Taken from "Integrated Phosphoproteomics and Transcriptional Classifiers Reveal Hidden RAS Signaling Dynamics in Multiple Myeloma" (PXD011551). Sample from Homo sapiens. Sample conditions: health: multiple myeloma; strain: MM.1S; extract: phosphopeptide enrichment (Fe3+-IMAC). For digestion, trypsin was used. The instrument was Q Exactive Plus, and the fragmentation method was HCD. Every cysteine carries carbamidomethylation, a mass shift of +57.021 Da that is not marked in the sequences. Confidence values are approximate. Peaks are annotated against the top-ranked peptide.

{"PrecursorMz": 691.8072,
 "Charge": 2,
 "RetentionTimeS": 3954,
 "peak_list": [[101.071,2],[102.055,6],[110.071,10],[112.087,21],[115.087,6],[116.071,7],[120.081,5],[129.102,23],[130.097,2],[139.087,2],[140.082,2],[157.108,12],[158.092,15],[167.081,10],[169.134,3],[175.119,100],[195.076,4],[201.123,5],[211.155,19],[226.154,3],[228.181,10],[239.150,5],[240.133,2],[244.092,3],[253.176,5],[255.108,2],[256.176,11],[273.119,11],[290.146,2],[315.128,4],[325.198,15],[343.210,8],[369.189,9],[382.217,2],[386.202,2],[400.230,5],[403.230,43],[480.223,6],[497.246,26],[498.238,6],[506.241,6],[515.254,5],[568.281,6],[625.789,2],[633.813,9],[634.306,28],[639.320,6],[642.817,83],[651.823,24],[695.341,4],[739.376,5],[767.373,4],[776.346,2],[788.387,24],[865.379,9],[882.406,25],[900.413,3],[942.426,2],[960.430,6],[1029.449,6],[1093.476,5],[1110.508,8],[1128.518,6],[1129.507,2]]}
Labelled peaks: y1 175.119, parent-H3PO4^2+ 642.817, y3 403.230, b5-H3PO4 497.246, b9-H3PO4 882.406, y7 788.387, immonium R-NH3 112.087, b3-H3PO4 325.198, y1-NH3 158.092, y1-H2O 157.108, y2-NH3 273.119, b2 256.176, a2 228.181, b11-H3PO4 1110.508, b6-H3PO4 568.281, b7-H3PO4 639.320, y10-H3PO4 1029.449, y9 960.430, y11-H3PO4 1128.518, b10 1093.476, b2-NH3 239.150, b8-H3PO4 767.373, internal AQD 315.128, internal QD 244.092, b4-H3PO4 382.217, immonium Q 101.071, y2 290.146, y3-NH3 386.202, y9-H2O 942.426
Putative IDs:
- RVS[+79.9663]GDAAQDLDR (prob. 99%)
Modified residues: phosphorylation on S3 | Formula: C51H88N19O24P | Calculated monoisotopic mass: 1381.5987 Da | Precursor error: +0.8 ppm | Matched intensity: 65% | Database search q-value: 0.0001 | Taxon: Homo sapiens